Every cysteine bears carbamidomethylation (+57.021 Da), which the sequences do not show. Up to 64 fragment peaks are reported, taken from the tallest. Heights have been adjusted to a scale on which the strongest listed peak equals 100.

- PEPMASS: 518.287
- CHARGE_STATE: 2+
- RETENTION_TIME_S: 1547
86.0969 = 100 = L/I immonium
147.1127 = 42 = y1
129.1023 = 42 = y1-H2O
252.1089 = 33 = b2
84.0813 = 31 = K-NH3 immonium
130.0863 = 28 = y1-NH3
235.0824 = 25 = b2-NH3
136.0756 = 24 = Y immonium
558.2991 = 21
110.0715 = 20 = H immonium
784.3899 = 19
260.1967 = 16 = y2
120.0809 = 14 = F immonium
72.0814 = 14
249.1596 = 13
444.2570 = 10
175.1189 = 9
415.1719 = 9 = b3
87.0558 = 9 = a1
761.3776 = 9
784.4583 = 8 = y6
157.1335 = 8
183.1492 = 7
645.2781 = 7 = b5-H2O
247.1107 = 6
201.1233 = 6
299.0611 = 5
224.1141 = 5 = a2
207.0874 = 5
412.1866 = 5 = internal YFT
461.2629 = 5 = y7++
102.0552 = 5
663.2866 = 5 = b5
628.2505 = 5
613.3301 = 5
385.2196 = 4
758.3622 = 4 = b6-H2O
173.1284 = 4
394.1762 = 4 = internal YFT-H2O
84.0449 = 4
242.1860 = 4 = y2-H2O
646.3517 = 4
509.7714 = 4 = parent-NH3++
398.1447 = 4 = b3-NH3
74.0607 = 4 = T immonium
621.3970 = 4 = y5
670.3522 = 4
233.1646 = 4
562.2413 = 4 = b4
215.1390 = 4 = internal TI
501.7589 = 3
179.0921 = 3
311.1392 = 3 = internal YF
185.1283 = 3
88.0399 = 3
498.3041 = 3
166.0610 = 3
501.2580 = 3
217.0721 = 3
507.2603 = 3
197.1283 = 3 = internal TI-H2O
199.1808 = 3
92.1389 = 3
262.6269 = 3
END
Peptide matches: {"NHYFTILK": 0.99}
Mods: none
Chemical formula: C50H74N12O12
Monoisotopic mass: 1034.5549 Da
Bonds covered: 7 of 7
Protein: AAA domain-containing protein (Cthe_0626, A3DD32)
Stretches of unproven order: none

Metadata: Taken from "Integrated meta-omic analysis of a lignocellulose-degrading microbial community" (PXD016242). Experimental condition: organism: SEM1b microbial consortium (Ruminiclostridium thermocellum, Coprothermobacter proteolyticus, Methanothermobacter thermautotrophicus and others); material: cells from culture; medium: spruce cellulose medium; time: 23 h. The protein sample was treated with trypsin for digestion. Note that the data were acquired on Q Exactive with HCD fragmentation.